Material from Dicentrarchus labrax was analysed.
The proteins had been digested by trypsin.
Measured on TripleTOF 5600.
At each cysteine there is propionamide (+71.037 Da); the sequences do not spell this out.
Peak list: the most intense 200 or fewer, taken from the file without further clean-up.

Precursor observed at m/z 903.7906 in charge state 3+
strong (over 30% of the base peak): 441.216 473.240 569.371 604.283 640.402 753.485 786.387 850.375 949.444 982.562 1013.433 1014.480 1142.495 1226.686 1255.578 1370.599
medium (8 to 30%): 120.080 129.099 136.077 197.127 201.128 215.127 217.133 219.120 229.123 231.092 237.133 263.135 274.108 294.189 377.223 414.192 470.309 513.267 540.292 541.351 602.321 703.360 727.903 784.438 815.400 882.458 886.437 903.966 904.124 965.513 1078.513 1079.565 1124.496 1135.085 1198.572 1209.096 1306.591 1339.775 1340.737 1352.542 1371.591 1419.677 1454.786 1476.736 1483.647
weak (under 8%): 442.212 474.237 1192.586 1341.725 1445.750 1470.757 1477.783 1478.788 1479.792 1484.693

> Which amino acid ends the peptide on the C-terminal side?
K, that is, lysine.

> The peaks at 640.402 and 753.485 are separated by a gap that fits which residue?
Observed 113.083, residue mass 113.084, matched to leucine or isoleucine (L/I).

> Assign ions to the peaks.
441.22 y3 +M[+15.9949]FK, 604.28 y4 +Y, 703.36 y5 +V, 850.38 y6 +M[+15.9949], 1013.43 y7 +Y, 1142.50 y8 +E, 1255.58 y9 +L, 1370.60 y10 +D, 569.37 b5, 640.40 b6 +A, 753.49 b7 +I, 982.56 b9 +ND, 1226.69 b11 +PF, 1339.78 b12 +I, 1454.79 b13 +D, 727.90 b13^2, 784.44 b14^2 +L, 1135.09 b19^2, 786.39 y6-64, 1124.50 y8-18, 965.51 b9-17, 882.46 prec-64^3, 473.24 internal-DPFI, 120.08 imm F, 136.08 imm Y, 1371.59 y10 13C

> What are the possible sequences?
KVEIVAINDPFIDLEYM[+15.9949]VYM[+15.9949]FK [0.99]